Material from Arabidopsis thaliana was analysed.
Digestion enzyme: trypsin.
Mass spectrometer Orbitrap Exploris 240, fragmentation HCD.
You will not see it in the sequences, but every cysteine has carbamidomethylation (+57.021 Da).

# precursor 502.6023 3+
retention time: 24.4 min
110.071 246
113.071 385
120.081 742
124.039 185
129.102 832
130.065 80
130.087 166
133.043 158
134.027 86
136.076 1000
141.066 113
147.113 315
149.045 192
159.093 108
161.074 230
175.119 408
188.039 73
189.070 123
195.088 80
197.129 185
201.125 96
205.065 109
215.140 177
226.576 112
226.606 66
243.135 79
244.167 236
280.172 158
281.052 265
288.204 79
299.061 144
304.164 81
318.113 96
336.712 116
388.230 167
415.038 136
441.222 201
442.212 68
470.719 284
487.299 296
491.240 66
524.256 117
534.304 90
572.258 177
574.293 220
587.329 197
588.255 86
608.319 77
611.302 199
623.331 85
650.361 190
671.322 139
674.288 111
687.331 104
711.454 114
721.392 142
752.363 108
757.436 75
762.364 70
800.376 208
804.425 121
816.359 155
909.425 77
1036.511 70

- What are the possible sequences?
  IEKVEGEAYVNVR
Confidence in the match: confident

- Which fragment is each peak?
  y1 = 175.119; y3 = 388.230; y4 = 487.299; y5 = 650.361; y6 = 721.392; y9 = 1036.511; b2 = 243.135; y11-18^2 = 623.331; a2 = 215.140; imm Y = 136.076

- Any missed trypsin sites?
  No cut occurred after K3, so the count is 1.